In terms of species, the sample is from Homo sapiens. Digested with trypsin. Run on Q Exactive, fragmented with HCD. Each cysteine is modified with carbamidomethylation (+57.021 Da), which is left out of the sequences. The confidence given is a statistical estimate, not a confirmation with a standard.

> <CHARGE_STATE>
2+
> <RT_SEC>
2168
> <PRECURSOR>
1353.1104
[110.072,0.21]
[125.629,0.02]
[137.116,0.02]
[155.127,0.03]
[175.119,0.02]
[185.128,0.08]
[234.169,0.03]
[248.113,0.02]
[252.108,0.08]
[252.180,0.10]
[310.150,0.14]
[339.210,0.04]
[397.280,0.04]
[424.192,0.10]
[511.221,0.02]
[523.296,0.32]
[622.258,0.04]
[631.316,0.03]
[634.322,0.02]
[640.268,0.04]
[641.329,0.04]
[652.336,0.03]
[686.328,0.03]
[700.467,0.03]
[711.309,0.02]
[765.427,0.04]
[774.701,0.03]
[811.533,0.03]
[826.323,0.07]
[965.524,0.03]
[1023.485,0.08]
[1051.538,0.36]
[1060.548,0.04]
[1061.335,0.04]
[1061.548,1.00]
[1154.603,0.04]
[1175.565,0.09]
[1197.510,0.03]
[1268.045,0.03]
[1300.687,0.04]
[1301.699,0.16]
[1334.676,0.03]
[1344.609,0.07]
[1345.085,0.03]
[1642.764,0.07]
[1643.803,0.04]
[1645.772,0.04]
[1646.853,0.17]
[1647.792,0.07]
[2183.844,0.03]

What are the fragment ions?
* 110.07 = immonium H
* 137.12 = y1-H2O
* 155.13 = y1
* 234.17 = y2-H2O
* 252.18 = y2
* 310.15 = b3
* 339.21 = y3
* 424.19 = b4
* 511.22 = b5
* 523.30 = y5
* 622.26 = b6-H2O
* 634.32 = y6-H2O
* 640.27 = b6
* 652.34 = y6
* 711.31 = b7
* 765.43 = y7
* 826.32 = b8
* 1197.51 = b11
* 1344.61 = precursor-NH3^2

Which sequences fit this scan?
1) TAHNSEADLEESFNEHELEPSSPK[+8.0142] [99%]

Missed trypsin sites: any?
No missed sites.

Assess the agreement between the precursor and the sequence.
Theoretical m/z = 1353.1063, thus error = +3.0 ppm.

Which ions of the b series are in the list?
b3, b4, b5, b6, b7, b8 and b11.

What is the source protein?
PHD finger protein 6 (PHF6, Q8IWS0), residues 134 to 157.